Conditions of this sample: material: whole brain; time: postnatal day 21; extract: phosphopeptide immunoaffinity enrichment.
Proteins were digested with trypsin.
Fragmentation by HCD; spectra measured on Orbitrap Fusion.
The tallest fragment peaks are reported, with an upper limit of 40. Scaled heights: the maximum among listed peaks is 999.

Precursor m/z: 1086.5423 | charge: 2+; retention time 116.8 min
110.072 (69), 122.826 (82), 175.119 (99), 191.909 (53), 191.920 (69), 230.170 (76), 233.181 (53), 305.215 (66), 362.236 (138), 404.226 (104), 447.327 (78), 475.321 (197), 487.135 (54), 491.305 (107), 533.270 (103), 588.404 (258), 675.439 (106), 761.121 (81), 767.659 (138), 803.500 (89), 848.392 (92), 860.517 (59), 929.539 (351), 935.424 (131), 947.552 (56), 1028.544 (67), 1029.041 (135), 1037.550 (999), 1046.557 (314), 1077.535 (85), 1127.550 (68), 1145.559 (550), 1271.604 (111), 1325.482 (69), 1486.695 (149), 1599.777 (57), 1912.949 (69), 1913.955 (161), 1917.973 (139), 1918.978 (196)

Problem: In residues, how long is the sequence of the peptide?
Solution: The peptide is 16 residues long.

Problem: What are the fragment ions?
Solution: parent-H3PO4++ (1037.550), y(9) (1145.559), b(7)-H3PO4 (929.539), b(3) (588.404), b(2) (475.321), y(13)-H3PO4 (1486.695), b(1) (362.236), y(7) (935.424), y(11)-H3PO4 (1271.604), b(4) (675.439), y(3) (404.226), y(4) (533.270), y(1) (175.119), y(6) (848.392), b(5) (803.500), parent-H2O++ (1077.535), a(2) (447.327), y(9)-H2O (1127.550), whole tag (305.215), b(6) (860.517), y(14)-H3PO4 (1599.777)

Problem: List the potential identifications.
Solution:
  [+304.2071]-GLLSQGS[+79.9663]PLSWEETQR (almost certain)

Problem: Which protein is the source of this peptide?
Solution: Glutamate--cysteine ligase catalytic subunit (Gclc, P97494), residues 2 to 17; it is shared, with other genes numbering 1.

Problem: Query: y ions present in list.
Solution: y1, y3, y4, y6, y7 and y9.